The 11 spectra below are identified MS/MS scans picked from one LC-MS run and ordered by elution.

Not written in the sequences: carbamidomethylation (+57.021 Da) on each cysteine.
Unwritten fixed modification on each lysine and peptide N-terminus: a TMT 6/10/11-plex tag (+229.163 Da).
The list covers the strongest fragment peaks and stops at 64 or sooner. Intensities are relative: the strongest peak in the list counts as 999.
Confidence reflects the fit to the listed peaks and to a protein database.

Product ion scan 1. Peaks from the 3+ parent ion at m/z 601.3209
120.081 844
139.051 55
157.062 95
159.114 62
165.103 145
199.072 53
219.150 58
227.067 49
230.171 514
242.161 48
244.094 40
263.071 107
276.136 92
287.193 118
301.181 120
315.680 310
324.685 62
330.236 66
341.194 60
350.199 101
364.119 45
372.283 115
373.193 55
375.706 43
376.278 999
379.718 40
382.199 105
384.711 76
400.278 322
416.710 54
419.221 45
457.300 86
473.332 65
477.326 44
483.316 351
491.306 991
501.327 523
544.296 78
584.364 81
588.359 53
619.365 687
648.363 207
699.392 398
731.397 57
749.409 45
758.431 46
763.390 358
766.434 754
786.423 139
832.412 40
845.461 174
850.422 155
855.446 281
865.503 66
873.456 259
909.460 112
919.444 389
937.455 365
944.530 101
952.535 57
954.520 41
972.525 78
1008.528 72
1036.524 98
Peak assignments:
- imm(F), 120.081
- cleaved tag, 230.171
- QD internal, 244.094
- M(+15.99)D internal, 263.071
- FQ internal, 276.136
- b1, 287.193
- y3-H2O(2+), 301.181
- TM(+15.99)D internal, 364.119
- a2, 372.283
- y1, 376.278
- b2, 400.278
- a3, 473.332
- b3-H2O, 483.316
- y2, 491.306
- b3, 501.327
- b4-CH4SO, 584.364
- y3, 619.365
- b4, 648.363
- b5-CH4SO, 699.392
- y4-NH3, 749.409
- b5, 763.390
- y4, 766.434
- b6-CH4SO, 786.423
- b6-H2O, 832.412
- b6, 850.422
- y5, 865.503
- b7-CH4SO, 873.456
- a7, 909.460
- b7-H2O, 919.444
- b7, 937.455
- y6, 952.535
- b8-CH4SO, 972.525
- a8, 1008.528
- b8, 1036.524
Call: GLTM(+15.99)DSSVFQDK
Confidence in the match: 0.99
Elemental formula: C72[13C]8H130N16[15N]2O26S
Precursor error: +4.2 ppm
Observed mass: 1800.941 Da

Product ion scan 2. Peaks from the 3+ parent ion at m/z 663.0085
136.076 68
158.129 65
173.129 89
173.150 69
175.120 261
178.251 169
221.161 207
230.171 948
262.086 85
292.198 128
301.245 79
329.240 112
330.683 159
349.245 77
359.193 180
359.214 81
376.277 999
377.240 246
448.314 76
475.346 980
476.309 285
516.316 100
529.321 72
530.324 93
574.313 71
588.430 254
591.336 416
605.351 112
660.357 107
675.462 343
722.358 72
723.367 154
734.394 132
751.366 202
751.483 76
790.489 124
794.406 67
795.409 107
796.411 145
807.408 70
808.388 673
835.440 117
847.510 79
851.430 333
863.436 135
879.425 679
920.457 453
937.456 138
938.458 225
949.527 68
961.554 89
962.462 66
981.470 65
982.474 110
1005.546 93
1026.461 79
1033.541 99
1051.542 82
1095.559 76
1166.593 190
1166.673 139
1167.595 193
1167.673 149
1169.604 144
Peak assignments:
- cleaved tag, 230.171
- M(+15.99)N internal, 262.086
- a1, 349.245
- y1, 376.277
- b1, 377.240
- a2, 448.314
- y2, 475.346
- b2, 476.309
- y3, 588.430
- b3, 591.336
- y4, 675.462
- a4, 723.367
- b4, 751.366
- y5, 790.489
- b5, 808.388
- y6, 847.510
- a6, 851.430
- b6, 879.425
- y7, 961.554
- b7-CH4SO, 962.462
- b7, 1026.461
Call: FVDCGAM(+15.99)NGDSLVK
Confidence in the match: 0.99
Elemental formula: C79[13C]8H141N19[15N]2O27S2
Precursor error: +4.0 ppm
Observed mass: 1986.004 Da

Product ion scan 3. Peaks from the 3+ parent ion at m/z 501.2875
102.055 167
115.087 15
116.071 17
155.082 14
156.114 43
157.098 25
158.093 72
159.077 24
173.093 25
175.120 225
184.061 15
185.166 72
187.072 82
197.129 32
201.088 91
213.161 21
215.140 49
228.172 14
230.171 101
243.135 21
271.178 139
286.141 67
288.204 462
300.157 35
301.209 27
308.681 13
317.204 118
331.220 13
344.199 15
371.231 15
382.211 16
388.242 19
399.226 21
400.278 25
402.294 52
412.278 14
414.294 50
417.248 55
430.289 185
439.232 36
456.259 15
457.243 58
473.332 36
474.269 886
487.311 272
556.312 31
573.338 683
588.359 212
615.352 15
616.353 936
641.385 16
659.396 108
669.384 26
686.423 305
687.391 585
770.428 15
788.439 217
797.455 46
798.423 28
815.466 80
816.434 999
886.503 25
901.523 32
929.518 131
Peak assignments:
- imm(E), 102.055
- VG internal, 157.098
- y1-NH3, 158.093
- GE-CO internal, 159.077
- EA-CO internal, 173.093
- y1, 175.120
- LV-CO internal, 185.166
- GE internal, 187.072
- EA internal, 201.088
- LV internal, 213.161
- EL-CO internal, 215.140
- cleaved tag, 230.171
- EL internal, 243.135
- y2-NH3, 271.178
- VGE internal, 286.141
- y2, 288.204
- LGE internal, 300.157
- b1, 317.204
- ELVG internal, 399.226
- a2, 402.294
- b2-H2O, 412.278
- y3, 417.248
- b2, 430.289
- y4-H2O, 456.259
- y4-NH3, 457.243
- y4, 474.269
- b3, 487.311
- y5-NH3, 556.312
- y5, 573.338
- a4, 588.359
- b4, 616.353
- a5, 659.396
- b5-H2O, 669.384
- y6, 686.423
- b5, 687.391
- a6, 788.439
- y7-H2O, 797.455
- b6-H2O, 798.423
- y7, 815.466
- b6, 816.434
- y8, 886.503
- a7, 901.523
- b7, 929.518
Call: SLGEAELVGELR
Confidence in the match: 0.99
Elemental formula: C62[13C]4H113N16[15N]O22
Precursor error: +3.7 ppm
Observed mass: 1500.841 Da

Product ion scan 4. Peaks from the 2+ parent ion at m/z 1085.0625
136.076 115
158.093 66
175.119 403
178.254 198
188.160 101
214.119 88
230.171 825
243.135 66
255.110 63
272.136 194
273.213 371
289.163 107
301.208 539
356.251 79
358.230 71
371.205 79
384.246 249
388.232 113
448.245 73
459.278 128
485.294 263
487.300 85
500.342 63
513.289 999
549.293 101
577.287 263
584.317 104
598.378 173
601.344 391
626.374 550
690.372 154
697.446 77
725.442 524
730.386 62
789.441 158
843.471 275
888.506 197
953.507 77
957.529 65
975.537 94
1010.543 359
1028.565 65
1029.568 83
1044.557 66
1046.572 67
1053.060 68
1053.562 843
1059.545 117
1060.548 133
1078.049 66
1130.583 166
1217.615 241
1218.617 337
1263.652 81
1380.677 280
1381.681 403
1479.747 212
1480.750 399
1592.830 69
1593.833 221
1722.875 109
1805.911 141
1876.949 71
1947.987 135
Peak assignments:
- imm(Y), 136.076
- y1-NH3, 158.093
- y1, 175.119
- cleaved tag, 230.171
- y2-NH3, 272.136
- a1, 273.213
- y2, 289.163
- b1, 301.208
- y3-NH3, 371.205
- b2-CH4SO, 384.246
- y3, 388.232
- b2, 448.245
- y4, 487.300
- b3-CH4SO, 513.289
- a3, 549.293
- b3, 577.287
- y5-NH3, 584.317
- y5, 601.344
- b4-CH4SO, 626.374
- b4, 690.372
- b5-CH4SO, 725.442
- y6, 730.386
- b5, 789.441
- y7, 843.471
- b6-CH4SO, 888.506
- b7-CH4SO, 975.537
- b8-CH4SO, 1046.572
- precursor-CH4SO(2+), 1053.060
- y9, 1059.545
- y9 isotope, 1060.548
- y10, 1130.583
- y11, 1217.615
- y11 isotope, 1218.617
- y12, 1380.677
- y12 isotope, 1381.681
- y13, 1479.747
- y14, 1592.830
Call: AM(+15.99)EIVYSASELENVVNR
Confidence in the match: 0.99
Elemental formula: C90[13C]4H154N23[15N]O32S
Precursor error: +5.4 ppm
Observed mass: 2168.110 Da

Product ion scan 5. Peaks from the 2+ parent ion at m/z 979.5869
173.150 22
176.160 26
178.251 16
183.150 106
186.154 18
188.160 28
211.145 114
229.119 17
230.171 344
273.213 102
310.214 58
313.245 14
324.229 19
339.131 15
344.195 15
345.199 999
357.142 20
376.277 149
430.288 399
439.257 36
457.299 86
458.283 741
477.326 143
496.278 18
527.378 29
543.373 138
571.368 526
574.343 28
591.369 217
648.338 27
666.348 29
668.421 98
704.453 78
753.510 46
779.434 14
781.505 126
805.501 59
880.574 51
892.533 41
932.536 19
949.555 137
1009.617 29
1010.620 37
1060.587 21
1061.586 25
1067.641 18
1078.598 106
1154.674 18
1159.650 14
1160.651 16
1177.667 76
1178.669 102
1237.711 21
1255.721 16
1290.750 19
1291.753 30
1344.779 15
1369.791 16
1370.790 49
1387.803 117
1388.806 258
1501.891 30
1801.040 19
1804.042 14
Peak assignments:
- LP-CO internal, 183.150
- LP internal, 211.145
- VE internal, 229.119
- cleaved tag, 230.171
- PIV internal, 310.214
- ILP internal, 324.229
- b1, 345.199
- y1, 376.277
- a2, 430.288
- PIVE internal, 439.257
- b2, 458.283
- y2, 477.326
- PIVEG internal, 496.278
- a3, 543.373
- b3, 571.368
- y3-NH3, 574.343
- y3, 591.369
- b4, 668.421
- y4, 704.453
- a5, 753.510
- b5, 781.505
- y5, 805.501
- b6, 880.574
- y6, 892.533
- y7-NH3, 932.536
- y7, 949.555
- b7, 1009.617
- y8-H2O, 1060.587
- y8-H2O isotope, 1061.586
- y8, 1078.598
- y9-H2O, 1159.650
- y9-NH3, 1160.651
- y9, 1177.667
- y9 isotope, 1178.669
- y10, 1290.750
- y10 isotope, 1291.753
- y11-H2O, 1369.791
- y11-NH3, 1370.790
- y11, 1387.803
Call: DILPIVEGSTINTK
Confidence in the match: 0.99
Elemental formula: C82[13C]8H154N18[15N]2O27
Precursor error: +4.6 ppm
Observed mass: 1957.159 Da

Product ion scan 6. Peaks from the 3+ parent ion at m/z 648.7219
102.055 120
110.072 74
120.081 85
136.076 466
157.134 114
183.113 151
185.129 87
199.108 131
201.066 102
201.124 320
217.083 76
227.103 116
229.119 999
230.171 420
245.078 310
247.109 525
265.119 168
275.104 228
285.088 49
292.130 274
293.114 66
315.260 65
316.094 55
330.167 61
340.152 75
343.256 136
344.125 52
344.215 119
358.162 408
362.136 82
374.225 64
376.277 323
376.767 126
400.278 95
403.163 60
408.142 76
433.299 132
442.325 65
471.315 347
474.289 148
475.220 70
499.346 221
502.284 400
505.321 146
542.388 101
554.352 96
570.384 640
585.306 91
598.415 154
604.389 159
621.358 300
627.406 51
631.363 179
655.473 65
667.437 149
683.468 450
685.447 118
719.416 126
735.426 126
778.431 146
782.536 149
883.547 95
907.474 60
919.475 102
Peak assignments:
- imm(E), 102.055
- cleaved tag, 230.171
- a1, 315.260
- b1, 343.256
- y1, 376.277
- y2, 433.299
- b6, 883.547
Call: LLLEQGLISEEGGK
Confidence in the match: 0.90
Elemental formula: C81[13C]8H152N18[15N]2O27
Precursor error: +4.8 ppm
Observed mass: 1943.144 Da

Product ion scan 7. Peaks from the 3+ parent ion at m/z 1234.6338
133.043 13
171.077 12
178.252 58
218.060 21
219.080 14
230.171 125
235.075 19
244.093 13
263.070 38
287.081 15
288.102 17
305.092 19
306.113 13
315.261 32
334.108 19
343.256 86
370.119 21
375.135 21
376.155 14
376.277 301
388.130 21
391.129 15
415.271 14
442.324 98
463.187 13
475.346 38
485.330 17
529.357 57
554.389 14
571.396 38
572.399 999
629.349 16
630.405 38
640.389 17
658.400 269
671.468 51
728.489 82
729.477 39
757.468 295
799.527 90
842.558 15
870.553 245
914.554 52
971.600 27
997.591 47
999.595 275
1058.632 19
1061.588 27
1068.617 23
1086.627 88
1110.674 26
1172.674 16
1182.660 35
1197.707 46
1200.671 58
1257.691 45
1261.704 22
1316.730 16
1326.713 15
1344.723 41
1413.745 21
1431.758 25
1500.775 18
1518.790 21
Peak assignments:
- imm(C(cam)), 133.043
- CG internal, 218.060
- M(+15.99)A internal, 219.080
- cleaved tag, 230.171
- SM(+15.99) internal, 235.075
- DAG internal, 244.093
- M(+15.99)D internal, 263.070
- CGS-H2O internal, 287.081
- SM(+15.99)A-H2O internal, 288.102
- CGS internal, 305.092
- SM(+15.99)A internal, 306.113
- a1, 315.261
- M(+15.99)DA internal, 334.108
- b1, 343.256
- LM(+15.99)D internal, 376.155
- y1, 376.277
- M(+15.99)DAG internal, 391.129
- b2, 442.324
- SLM(+15.99)D internal, 463.187
- y2, 475.346
- b3, 529.357
- y3-H2O, 554.389
- y3, 572.399
- a4, 630.405
- b4-H2O, 640.389
- b4, 658.400
- y4, 671.468
- y5, 728.489
- a5, 729.477
- b5, 757.468
- y6, 799.527
- a6, 842.558
- b6, 870.553
- y7, 914.554
- a7, 971.600
- y8-CH4SO, 997.591
- b7, 999.595
- a8, 1058.632
- y8, 1061.588
- b8-H2O, 1068.617
- b8, 1086.627
- y9-CH4SO, 1110.674
- a9, 1172.674
- b9-H2O, 1182.660
- y10-CH4SO, 1197.707
- b9, 1200.671
- b10, 1257.691
- y10, 1261.704
- a11, 1316.730
- b11-H2O, 1326.713
- b11, 1344.723
- b12-H2O, 1413.745
- b12, 1431.758
- b13-H2O, 1500.775
- b13, 1518.790
Call: LVSEVLESNGSSSM(+15.99)ASVCGSTLSLM(+15.99)DAGVPVK
Confidence in the match: 0.99
Elemental formula: C149[13C]8H267N37[15N]2O56S3
Precursor error: +4.9 ppm
Observed mass: 3700.880 Da

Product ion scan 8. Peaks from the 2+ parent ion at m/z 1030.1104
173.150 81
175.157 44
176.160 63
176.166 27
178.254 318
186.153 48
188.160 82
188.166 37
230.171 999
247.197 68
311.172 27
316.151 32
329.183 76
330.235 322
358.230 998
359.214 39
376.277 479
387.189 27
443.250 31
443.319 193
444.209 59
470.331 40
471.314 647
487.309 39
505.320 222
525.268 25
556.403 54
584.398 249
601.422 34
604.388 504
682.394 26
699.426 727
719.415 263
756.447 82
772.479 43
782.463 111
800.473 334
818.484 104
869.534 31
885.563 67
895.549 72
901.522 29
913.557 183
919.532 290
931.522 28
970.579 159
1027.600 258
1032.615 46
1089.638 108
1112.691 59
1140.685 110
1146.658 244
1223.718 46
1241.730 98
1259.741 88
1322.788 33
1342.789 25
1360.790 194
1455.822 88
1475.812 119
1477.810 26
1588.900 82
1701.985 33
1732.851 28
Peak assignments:
- cleaved tag, 230.171
- TVD internal, 316.151
- TLGG internal, 329.183
- a1, 330.235
- b1, 358.230
- y1, 376.277
- DTLG internal, 387.189
- IIDT internal, 443.250
- a2, 443.319
- b2, 471.314
- y2-H2O, 487.309
- y2, 505.320
- a3, 556.403
- b3, 584.398
- y3, 604.388
- b4-NH3, 682.394
- b4, 699.426
- y4, 719.415
- a5, 772.479
- b5-H2O, 782.463
- b5, 800.473
- y5, 818.484
- a6, 885.563
- b6-H2O, 895.549
- y6-H2O, 901.522
- b6, 913.557
- y6, 919.532
- b7, 970.579
- b8, 1027.600
- y7, 1032.615
- y8, 1089.638
- a9, 1112.691
- b9, 1140.685
- y9, 1146.658
- b10-H2O, 1223.718
- b10, 1241.730
- y10, 1259.741
- b11-H2O, 1322.788
- y11-H2O, 1342.789
- y11, 1360.790
- b12, 1455.822
- y12, 1475.812
- y13, 1588.900
- y14, 1701.985
Call: QIIDTLGGITVDVEK
Confidence in the match: 0.99
Elemental formula: C86[13C]8H161N19[15N]2O29
Precursor error: +4.1 ppm
Observed mass: 2058.206 Da

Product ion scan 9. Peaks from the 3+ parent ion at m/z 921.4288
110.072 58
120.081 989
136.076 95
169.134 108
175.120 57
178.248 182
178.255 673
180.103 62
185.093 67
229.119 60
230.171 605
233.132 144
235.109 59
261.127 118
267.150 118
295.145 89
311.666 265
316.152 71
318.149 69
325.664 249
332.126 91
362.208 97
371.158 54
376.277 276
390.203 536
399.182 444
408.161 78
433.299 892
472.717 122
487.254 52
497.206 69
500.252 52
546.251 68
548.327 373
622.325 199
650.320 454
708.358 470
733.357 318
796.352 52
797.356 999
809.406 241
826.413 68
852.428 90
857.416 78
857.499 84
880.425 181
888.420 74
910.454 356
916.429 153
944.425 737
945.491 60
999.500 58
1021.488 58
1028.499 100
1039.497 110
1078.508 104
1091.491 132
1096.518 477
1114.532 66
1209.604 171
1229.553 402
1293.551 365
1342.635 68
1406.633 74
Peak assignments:
- imm(F), 120.081
- imm(Y), 136.076
- DL internal, 229.119
- cleaved tag, 230.171
- LM(+15.99)-CO internal, 233.132
- FS internal, 235.109
- LM(+15.99) internal, 261.127
- FF-CO internal, 267.150
- FF internal, 295.145
- SDL internal, 316.152
- M(+15.99)IG internal, 318.149
- a1, 362.208
- y1, 376.277
- b1, 390.203
- PYM(+15.99) internal, 408.161
- y2, 433.299
- b2, 487.254
- FFSD internal, 497.206
- y3, 548.327
- a3, 622.325
- b3, 650.320
- y4, 708.358
- b4-CH4SO, 733.357
- b4, 797.356
- y5, 809.406
- b5-CH4SO, 880.425
- y6, 910.454
- a5, 916.429
- b5, 944.425
- y7-H2O, 1021.488
- y7, 1039.497
- y8-H2O, 1078.508
- b6, 1091.491
- y8, 1096.518
- b7-CH4SO, 1114.532
- y9, 1209.604
- b8-CH4SO, 1229.553
- b8, 1293.551
- b9-CH4SO, 1342.635
- b9, 1406.633
Call: CPYM(+15.99)FFSDLM(+15.99)IGETTCDGK
Confidence in the match: 0.99
Elemental formula: C114[13C]8H186N24[15N]2O38S4
Precursor error: +4.8 ppm
Observed mass: 2761.265 Da

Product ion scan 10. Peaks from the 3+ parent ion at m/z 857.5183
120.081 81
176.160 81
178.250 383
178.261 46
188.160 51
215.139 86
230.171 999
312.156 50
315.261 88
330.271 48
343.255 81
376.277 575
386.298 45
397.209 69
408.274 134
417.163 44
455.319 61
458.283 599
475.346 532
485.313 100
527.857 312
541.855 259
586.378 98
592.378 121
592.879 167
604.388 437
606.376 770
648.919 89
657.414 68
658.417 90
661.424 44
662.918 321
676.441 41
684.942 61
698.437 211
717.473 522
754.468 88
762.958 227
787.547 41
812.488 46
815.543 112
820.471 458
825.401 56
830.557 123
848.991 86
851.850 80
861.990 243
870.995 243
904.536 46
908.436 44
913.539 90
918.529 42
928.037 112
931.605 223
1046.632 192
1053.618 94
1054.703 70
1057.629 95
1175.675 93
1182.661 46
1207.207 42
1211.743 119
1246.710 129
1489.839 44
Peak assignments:
- TL internal, 215.139
- cleaved tag, 230.171
- a1, 315.261
- b1, 343.255
- y1, 376.277
- PGLE internal, 397.209
- b3(2+), 408.274
- AEDT internal, 417.163
- KP internal, 455.319
- b2, 458.283
- y2, 475.346
- b5(2+), 485.313
- b6(2+), 541.855
- y3-H2O, 586.378
- y3, 604.388
- b7(2+), 606.376
- b8(2+), 662.918
- b9(2+), 698.437
- y4, 717.473
- b10(2+), 762.958
- a3, 787.547
- b3, 815.543
- b11(2+), 820.471
- y5, 830.557
- b12-H2O(2+), 861.990
- b12(2+), 870.995
- b13-H2O(2+), 918.529
- y6, 931.605
- y7, 1046.632
- y8, 1175.675
- b7, 1211.743
- y9, 1246.710
Call: LDKPGLELAEDTLLEVK
Confidence in the match: 0.99
Elemental formula: C108[13C]12H203N22[15N]3O35
Precursor error: +5.6 ppm
Observed mass: 2569.533 Da

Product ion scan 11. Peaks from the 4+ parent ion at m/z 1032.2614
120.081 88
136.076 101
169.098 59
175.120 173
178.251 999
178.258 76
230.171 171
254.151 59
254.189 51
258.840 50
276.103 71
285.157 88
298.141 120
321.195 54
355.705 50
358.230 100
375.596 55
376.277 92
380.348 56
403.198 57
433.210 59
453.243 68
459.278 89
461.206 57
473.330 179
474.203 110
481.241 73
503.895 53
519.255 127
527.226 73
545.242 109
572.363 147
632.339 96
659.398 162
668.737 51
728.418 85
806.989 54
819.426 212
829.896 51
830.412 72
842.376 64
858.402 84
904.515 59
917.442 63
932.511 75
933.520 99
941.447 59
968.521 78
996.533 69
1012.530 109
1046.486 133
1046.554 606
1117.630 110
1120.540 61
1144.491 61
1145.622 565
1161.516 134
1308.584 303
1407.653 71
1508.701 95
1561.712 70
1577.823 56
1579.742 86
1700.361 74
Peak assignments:
- imm(F), 120.081
- imm(Y), 136.076
- AP internal, 169.098
- y1, 175.120
- cleaved tag, 230.171
- M(+15.99)Q internal, 276.103
- LGN internal, 285.157
- APE internal, 298.141
- b1, 358.230
- b2, 459.278
- PEAY internal, 461.206
- PTM(+15.99)Q internal, 474.203
- y4, 519.255
- PTM(+15.99)QA internal, 545.242
- b3, 572.363
- y5, 632.339
- b4, 659.398
- b5, 819.426
- a6, 904.515
- y8, 917.442
- b6, 932.511
- y9, 1046.486
- b7, 1046.554
- a8, 1117.630
- y10-NH3, 1144.491
- b8, 1145.622
- y10, 1161.516
- y11, 1308.584
- y12, 1407.653
- y13, 1508.701
- y14, 1579.742
Call: QTLSCLNVPTM(+15.99)QAPEAYLGNIATVFDENGNLTNER
Confidence in the match: 0.99
Elemental formula: C173[13C]4H282N47[15N]O61S2
Precursor error: +4.3 ppm
Observed mass: 4125.016 Da

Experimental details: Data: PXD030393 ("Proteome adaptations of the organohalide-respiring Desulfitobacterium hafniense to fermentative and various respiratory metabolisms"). Organism of origin: Desulfitobacterium hafniense DCB-2. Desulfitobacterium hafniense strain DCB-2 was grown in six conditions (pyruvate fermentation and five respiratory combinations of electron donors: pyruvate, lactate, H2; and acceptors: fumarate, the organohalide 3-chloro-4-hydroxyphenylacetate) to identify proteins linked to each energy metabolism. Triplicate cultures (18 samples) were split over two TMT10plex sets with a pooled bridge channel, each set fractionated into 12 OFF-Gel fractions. The sample: strain: DCB-2; material: cells; extract: OFF-Gel peptide fraction; fraction: 01. Digest: trypsin. Instrument: Orbitrap Fusion Lumos, HCD.